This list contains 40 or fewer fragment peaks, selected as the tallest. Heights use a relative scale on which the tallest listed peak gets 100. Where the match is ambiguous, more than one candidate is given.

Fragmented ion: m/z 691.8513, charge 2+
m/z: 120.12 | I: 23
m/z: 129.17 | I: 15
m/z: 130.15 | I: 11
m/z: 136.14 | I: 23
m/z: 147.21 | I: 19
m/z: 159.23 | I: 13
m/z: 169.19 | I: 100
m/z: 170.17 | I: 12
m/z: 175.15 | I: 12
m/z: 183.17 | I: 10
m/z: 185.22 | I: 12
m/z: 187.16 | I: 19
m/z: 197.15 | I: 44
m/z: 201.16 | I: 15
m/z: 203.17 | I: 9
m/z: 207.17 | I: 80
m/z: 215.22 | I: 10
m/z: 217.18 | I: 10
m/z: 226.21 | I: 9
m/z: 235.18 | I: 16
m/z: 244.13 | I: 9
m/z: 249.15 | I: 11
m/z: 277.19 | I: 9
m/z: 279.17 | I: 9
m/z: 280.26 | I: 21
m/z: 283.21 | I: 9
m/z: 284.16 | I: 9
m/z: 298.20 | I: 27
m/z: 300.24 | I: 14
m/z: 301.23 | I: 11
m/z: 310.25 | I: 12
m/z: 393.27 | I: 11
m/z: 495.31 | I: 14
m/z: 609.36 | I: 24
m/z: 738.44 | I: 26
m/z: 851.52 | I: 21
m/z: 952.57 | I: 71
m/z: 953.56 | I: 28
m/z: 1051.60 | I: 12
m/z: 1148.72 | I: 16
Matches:
* SFPVTIENGQYK | high
Mods: none
Elemental formula: C63H95N15O20
Backbone bonds with an ion: 9 of 11
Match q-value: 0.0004
Precursor neutral mass: 1381.688 Da
Termini: one end was not made by the enzyme
Stretches of unproven order: S1-F2, G9-Q10
Peak assignments:
147.21	y1
310.25	y2
495.31	y4
609.36	y5
738.44	y6
851.52	y7
952.57	y8
1051.60	y9
1148.72	y10
235.18	b2
129.17	y1-18
217.18	b2-18
207.17	a2
120.12	immonium F
136.14	immonium Y
953.56	y8 isotope

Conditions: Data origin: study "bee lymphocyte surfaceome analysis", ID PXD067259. Sample species: Apis mellifera. Conditions of this sample: material: hemocytes; extract: cell-surface tryptic shaving peptides. enzyme=trypsin. Fragmentation by HCD; spectra measured on Orbitrap Exploris 240. Fragment masses are of low resolution, good to about 0.5 m/z.